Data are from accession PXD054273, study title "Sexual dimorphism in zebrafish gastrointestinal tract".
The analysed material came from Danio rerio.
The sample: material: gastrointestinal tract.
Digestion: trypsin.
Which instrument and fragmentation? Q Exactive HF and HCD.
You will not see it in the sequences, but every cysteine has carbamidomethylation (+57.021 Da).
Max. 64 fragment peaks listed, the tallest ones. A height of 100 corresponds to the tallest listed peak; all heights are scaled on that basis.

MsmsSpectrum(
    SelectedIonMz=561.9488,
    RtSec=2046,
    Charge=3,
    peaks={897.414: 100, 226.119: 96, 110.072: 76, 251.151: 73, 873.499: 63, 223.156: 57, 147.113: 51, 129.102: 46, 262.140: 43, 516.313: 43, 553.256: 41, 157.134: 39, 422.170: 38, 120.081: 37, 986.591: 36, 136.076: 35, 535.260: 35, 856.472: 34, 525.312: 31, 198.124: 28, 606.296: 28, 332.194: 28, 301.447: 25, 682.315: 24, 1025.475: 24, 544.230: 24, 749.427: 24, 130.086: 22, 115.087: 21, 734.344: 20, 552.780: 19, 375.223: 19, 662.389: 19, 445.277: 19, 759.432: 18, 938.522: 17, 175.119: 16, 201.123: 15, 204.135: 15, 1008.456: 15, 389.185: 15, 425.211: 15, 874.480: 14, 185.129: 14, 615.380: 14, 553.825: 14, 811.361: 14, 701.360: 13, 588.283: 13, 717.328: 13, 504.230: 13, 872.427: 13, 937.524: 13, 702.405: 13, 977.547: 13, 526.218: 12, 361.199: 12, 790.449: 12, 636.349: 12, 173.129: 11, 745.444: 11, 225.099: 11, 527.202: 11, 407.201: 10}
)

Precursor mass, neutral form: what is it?
First m/z − 1.00728, then × 3: 1682.825 Da.

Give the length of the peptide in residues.
Length: 17 residues.

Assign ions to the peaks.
{"110.072": "H immonium", "147.113": "y1+", "129.102": "y1-H2O+", "516.313": "y6+", "535.260": "b5-H2O+", "332.194": "y4+", "682.315": "b6+", "130.086": "y1-NH3+", "445.277": "y5+", "759.432": "y9+", "204.135": "y2+", "425.211": "b4+", "615.380": "y7+", "811.361": "b7+", "702.405": "y8+", "526.218": "b10-H2O++", "225.099": "b2+", "407.201": "b4-H2O+"}

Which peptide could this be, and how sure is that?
{"HSLSQEENGSVAIGAGK": 0.99}

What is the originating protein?
pancreatic elastase II (ela2l, Q7SZ51), residues 88 to 104.